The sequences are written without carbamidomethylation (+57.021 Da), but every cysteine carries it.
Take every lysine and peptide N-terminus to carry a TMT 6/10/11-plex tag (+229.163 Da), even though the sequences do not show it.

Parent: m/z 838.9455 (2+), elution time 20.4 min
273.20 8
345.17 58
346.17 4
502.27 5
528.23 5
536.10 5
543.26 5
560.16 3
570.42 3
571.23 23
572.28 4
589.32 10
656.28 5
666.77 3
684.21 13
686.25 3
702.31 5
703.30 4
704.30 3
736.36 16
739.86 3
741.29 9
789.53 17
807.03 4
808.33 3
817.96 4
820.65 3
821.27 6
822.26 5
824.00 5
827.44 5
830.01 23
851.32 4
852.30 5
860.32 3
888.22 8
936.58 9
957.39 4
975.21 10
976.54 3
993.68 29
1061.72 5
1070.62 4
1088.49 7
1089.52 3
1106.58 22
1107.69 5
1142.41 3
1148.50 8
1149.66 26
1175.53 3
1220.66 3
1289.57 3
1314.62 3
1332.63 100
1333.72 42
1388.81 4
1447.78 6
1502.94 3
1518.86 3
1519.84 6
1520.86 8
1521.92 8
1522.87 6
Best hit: DPELGFSISGGVGGR
Probability: 0.99
Mods: only the fixed ones | Elemental formula: C70[13C]4H118N19[15N]O24 | Error: +1.9 ppm | Backbone bonds with an ion: 10 of 14
Ions assigned:
y6: 502.27
y7 +S: 589.32
y8 +I: 702.31
y9 +S: 789.53
y10 +F: 936.58
y11 +G: 993.68
y12 +L: 1106.58
y14 +PE: 1332.63
y14++: 666.77
b1 +D: 345.17
b3 +PE: 571.23
b4 +L: 684.21
b5 +G: 741.29
b6 +F: 888.22
b7 +S: 975.21
b9 +IS: 1175.53
b11 +GG: 1289.57
b12 +V: 1388.81
y11-NH3: 976.54
y14-H2O: 1314.62
b7-H2O: 957.39
b8-H2O: 1070.62
a3: 543.26
a4: 656.28
a6: 860.32
p-H2O++: 830.01
y12 isotope: 1107.69
y14 isotope: 1333.72

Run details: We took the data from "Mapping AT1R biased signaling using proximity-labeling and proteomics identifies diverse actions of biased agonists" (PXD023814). Organism: Homo sapiens. Peptides were generated by digestion with trypsin. The peptide ions were fragmented by CID. Fragment masses are of low resolution, good to about 0.5 m/z.